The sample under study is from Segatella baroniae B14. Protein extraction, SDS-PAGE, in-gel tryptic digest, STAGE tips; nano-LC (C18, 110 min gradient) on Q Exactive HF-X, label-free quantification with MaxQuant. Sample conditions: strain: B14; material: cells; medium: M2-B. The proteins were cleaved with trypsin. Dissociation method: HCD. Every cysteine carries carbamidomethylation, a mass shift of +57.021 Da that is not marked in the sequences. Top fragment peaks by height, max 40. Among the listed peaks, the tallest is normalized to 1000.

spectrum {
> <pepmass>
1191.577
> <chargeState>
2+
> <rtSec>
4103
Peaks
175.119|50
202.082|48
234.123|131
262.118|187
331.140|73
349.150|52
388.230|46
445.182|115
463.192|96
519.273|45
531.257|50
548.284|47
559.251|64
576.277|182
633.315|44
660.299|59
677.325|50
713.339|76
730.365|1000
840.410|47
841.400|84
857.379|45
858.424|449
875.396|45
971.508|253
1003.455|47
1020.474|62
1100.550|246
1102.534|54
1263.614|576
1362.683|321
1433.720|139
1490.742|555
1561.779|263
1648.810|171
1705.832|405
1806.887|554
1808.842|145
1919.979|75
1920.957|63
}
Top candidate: NFSNITGSAGAVYEIQPNMNVR
Probability correct: 0.99
Calculated mass: 2381.1434 Da | Explained intensity: 94% | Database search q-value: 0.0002 | Taxon: Segatella baroniae | Neutral mass: 2381.139 Da
Peak identities:
175.119 → y1+
388.230 → y3+
519.273 → y4+
633.315 → y5+
730.365 → y6+
858.424 → y7+
971.508 → y8+
1100.550 → y9+
1263.614 → y10+
1362.683 → y11+
1433.720 → y12+
1490.742 → y13+
1561.779 → y14+
1648.810 → y15+
1705.832 → y16+
1806.887 → y17+
1919.979 → y18+
262.118 → b2+
349.150 → b3+
463.192 → b4+
576.277 → b5+
677.325 → b6+
1020.474 → b11+
713.339 → y6-NH3+
841.400 → y7-NH3+
331.140 → b3-H2O+
445.182 → b4-H2O+
559.251 → b5-NH3+
660.299 → b6-NH3+
875.396 → b9-NH3+
1003.455 → b11-NH3+
234.123 → a2+
548.284 → a5+
202.082 → internal SN